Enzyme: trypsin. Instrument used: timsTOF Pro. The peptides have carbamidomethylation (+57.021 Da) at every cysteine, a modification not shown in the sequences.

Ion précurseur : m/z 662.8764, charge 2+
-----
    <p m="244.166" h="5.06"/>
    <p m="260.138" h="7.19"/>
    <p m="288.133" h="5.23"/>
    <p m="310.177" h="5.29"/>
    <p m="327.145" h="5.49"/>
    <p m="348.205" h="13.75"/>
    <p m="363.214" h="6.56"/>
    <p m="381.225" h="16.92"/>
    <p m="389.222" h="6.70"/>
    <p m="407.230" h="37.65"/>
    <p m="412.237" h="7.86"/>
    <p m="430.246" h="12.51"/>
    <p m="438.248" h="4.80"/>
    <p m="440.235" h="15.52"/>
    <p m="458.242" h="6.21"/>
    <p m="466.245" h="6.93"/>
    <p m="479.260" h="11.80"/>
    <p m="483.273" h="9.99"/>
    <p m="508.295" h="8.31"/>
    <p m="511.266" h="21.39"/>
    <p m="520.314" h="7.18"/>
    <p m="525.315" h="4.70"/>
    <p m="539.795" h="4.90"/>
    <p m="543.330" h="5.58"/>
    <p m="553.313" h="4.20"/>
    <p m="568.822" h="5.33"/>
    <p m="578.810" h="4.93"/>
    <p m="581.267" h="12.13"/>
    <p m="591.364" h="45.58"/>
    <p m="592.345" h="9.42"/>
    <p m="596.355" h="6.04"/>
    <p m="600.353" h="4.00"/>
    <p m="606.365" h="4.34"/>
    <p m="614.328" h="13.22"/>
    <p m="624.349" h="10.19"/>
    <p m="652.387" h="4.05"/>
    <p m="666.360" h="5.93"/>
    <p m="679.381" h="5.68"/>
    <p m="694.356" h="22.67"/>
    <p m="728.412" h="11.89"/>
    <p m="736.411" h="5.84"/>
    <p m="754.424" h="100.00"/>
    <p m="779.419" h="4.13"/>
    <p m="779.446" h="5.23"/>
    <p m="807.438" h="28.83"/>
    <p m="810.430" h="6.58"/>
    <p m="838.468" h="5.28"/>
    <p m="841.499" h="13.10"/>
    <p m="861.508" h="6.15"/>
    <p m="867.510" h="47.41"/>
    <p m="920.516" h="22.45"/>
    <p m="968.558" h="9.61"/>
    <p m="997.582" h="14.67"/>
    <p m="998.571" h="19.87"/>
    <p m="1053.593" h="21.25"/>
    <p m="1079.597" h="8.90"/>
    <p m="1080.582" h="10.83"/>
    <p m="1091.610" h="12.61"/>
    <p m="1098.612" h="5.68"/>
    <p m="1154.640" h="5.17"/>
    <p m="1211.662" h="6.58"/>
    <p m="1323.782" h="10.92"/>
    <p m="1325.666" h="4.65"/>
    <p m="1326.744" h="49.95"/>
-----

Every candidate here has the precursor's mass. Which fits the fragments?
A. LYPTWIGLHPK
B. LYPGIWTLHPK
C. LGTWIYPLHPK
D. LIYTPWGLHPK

C

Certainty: near certain, 99%
Matched peaks:
- y2, 244.166
- PLH internal, 348.205
- y3-H2O, 363.214
- y3, 381.225
- a4, 430.246
- b4-H2O, 440.235
- b4, 458.242
- YPLH internal, 511.266
- b5-H2O, 553.313
- y9-H2O++, 568.822
- y5, 591.364
- y6, 754.424
- y7, 867.510
- y8, 1053.593
- y9, 1154.640
- y10, 1211.662